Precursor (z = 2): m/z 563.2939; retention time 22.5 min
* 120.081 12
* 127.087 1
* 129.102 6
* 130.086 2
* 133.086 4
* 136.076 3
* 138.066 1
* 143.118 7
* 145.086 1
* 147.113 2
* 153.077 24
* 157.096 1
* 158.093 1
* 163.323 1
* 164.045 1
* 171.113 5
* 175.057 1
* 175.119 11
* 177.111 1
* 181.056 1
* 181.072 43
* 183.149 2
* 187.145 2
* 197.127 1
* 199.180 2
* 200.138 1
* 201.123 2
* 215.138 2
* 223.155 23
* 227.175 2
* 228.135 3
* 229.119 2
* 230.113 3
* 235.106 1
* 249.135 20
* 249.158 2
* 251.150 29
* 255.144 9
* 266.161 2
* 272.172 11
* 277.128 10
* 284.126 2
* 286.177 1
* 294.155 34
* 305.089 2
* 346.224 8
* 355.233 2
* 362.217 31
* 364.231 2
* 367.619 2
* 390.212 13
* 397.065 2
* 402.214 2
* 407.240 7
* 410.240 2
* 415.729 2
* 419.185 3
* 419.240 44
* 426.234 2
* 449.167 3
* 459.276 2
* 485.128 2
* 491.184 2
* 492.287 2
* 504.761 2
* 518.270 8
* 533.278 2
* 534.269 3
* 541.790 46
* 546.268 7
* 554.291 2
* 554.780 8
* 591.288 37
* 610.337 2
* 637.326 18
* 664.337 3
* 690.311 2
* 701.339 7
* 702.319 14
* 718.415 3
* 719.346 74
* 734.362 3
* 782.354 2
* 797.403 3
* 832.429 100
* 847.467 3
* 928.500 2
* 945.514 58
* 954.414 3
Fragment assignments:
m/z 175.12: y_1 +R
m/z 272.17: y_2 +P
m/z 419.24: y_3 +F
m/z 534.27: y_4 +D
m/z 591.29: y_5 +G
m/z 719.35: y_6 +Q
m/z 832.43: y_7 +L
m/z 945.51: y_8 +L
m/z 181.07: b_1 +(+43.01)-H
m/z 294.16: b_2 +L
m/z 407.24: b_3 +L
m/z 158.09: y_1-NH3
m/z 255.14: y_2-NH3
m/z 402.21: y_3-NH3
m/z 701.34: y_6-H2O
m/z 702.32: y_6-NH3
m/z 518.27: b_4-NH3
m/z 153.08: a_1
m/z 266.16: a_2
m/z 554.29: precursor-H2O++
m/z 554.78: precursor-NH3++
m/z 199.18: int LL-CO
m/z 227.18: int LL
m/z 355.23: int LLQ
m/z 120.08: immonium F
Top candidate: (+43.01)-HLLQGDFPR
Match probability: 0.99
Modifications: carbamylation on the N-terminus; Elemental formula: C50H76N16O14; Theoretical neutral mass: 1124.5727 Da; Backbone bonds with an ion: 8 of 8; Species: Homo sapiens; Neutral mass: 1124.573 Da; Order taken from the database: none

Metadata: The biological source of the sample is Homo sapiens. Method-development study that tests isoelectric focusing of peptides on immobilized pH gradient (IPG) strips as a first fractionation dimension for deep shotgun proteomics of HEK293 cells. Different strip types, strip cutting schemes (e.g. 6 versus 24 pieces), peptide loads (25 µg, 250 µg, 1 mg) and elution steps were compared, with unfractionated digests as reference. The protease used was trypsin. Which fragmentation method? HCD.